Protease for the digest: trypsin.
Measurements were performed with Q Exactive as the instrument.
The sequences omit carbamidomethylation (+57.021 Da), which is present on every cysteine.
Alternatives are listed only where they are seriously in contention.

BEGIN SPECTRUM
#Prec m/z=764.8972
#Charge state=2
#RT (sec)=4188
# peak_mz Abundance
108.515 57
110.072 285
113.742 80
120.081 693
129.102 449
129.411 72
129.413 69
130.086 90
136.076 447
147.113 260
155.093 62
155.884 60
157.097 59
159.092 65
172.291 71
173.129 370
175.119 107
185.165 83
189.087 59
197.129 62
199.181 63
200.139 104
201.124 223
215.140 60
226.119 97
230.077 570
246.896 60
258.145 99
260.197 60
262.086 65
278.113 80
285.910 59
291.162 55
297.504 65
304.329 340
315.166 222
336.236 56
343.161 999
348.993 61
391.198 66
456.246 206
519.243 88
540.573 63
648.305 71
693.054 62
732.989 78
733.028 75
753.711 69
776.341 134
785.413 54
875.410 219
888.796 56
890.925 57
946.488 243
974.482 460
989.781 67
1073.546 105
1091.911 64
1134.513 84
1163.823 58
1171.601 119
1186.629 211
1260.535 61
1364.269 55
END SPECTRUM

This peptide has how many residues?
It contains 13 residues.

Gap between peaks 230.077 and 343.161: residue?
Observed difference: 113.084. Matching residue: leucine or isoleucine (L/I). Residue mass: 113.084.

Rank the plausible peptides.
NDILVVVEQNEEK (near certain)

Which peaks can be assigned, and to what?
b3 (343.161) | b2 (230.077) | y8 (974.482) | y1-H2O (129.102) | y1 (147.113) | a3 (315.166) | y7 (875.410) | y10 (1186.629) | b4 (456.246) | y6 (776.341) | y9 (1073.546) | y2-H2O (258.145) | y1-NH3 (130.086) | y4 (519.243)